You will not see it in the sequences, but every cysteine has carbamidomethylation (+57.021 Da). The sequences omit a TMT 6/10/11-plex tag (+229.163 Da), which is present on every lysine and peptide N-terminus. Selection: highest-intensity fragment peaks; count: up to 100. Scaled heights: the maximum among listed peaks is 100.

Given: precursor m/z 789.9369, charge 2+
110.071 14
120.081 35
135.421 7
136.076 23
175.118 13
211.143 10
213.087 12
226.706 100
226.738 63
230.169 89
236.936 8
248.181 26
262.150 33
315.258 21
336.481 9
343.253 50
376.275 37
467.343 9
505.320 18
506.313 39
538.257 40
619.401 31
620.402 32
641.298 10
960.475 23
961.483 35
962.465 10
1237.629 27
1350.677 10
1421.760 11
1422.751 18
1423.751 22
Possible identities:
* IYIPLPDFESR	99%
PTMs: only the fixed ones; Calculated mass: 1577.8656 Da; Share of listed intensity explained: 45%; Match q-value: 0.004; Measured neutral mass: 1577.859 Da
Fragment ions: 120.081: F immonium | 136.076: Y immonium | 175.118: y1 | 230.169: intact tag | 262.150: y2 | 315.258: a1 | 343.253: b1 | 506.313: b2 | 538.257: y4 | 619.401: b3 | 960.475: y8

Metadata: Source species: Arabidopsis thaliana. Recorded for this sample: material: whole seedlings. Enzymatic digestion was performed using trypsin. Instrument used: Q Exactive. Fragmentation used: HCD.